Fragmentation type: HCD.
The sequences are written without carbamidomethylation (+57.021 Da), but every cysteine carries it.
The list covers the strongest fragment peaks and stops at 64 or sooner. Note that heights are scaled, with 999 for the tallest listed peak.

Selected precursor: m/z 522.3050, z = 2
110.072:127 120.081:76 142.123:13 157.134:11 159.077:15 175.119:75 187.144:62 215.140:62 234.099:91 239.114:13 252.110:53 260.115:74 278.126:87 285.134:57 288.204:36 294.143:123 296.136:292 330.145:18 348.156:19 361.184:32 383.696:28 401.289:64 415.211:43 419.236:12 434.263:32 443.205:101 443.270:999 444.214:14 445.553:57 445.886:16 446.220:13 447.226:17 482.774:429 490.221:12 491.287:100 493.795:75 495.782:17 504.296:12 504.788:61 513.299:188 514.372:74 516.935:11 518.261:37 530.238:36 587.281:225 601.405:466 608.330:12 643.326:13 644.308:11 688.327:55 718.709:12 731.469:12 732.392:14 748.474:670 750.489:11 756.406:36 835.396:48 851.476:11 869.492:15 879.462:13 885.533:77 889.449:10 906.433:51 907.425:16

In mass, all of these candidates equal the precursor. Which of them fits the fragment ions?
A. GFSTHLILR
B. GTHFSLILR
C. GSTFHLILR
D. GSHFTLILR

B (GTHFSLILR).

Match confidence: very high
Annotated peaks:
- 175.119: y(1)
- 288.204: y(2)
- 401.289: y(3)
- 514.372: y(4)
- 601.405: y(5)
- 748.474: y(6)
- 885.533: y(7)
- 443.270: y(7)^2
- 493.795: y(8)^2
- 159.077: b(2)
- 296.136: b(3)
- 443.205: b(4)
- 530.238: b(5)
- 643.326: b(6)
- 756.406: b(7)
- 869.492: b(8)
- 434.263: y(7)-H2O^2
- 278.126: b(3)-H2O
- 851.476: b(8)-H2O
- 415.211: a(4)
- 513.299: precursor-H2O^2
- 239.114: TH internal
- 285.134: HF internal
- 110.072: imm(H)
- 120.081: imm(F)